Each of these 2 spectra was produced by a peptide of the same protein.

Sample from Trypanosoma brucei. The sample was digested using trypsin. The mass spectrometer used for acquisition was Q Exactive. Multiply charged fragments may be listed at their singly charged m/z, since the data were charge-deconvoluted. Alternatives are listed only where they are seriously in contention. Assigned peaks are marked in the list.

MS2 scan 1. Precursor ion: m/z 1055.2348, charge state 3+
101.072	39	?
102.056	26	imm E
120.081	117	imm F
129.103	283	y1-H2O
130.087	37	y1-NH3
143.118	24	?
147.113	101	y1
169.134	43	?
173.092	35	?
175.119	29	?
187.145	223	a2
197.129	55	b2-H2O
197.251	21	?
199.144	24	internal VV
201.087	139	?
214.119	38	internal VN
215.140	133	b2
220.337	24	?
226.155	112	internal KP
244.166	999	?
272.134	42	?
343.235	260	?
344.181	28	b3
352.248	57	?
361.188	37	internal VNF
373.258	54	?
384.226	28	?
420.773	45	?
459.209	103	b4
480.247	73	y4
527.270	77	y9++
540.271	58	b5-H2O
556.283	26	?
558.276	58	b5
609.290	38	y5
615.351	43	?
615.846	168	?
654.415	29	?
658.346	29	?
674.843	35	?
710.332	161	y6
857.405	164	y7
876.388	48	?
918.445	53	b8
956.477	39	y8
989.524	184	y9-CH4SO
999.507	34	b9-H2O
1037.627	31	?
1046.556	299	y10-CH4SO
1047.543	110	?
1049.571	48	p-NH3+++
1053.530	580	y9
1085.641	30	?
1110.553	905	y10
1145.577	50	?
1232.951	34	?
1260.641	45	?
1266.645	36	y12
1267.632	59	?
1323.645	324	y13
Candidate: TLEDVVNFVKPTTLLGLGGVGPVFTESM(+15.99)VK
Posterior probability: 99%

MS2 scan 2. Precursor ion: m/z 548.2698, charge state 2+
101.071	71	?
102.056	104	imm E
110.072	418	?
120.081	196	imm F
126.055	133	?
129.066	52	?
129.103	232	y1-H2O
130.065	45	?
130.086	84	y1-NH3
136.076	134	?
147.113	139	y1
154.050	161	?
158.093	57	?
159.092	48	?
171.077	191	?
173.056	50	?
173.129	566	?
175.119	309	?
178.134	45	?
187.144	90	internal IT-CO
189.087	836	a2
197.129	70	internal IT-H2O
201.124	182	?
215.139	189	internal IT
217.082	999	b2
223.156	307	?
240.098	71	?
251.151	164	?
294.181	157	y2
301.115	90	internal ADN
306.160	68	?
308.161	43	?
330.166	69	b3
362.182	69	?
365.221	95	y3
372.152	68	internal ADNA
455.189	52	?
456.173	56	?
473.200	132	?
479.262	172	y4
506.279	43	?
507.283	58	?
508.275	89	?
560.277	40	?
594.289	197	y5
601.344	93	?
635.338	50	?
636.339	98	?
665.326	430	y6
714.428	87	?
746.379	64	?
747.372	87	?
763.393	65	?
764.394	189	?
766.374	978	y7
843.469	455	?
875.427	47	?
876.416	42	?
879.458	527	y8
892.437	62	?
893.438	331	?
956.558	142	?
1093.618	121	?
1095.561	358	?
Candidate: SEITADNAFK
Posterior probability: 99%

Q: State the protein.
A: Malic enzyme (Tb11.02.3120, Q385M4).

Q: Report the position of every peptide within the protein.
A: TLEDVVNFVKPTTLLGLGGVGPVFTESMVK (368-397), SEITADNAFK (418-427).

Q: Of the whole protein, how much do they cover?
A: 40 of 564 residues (7%).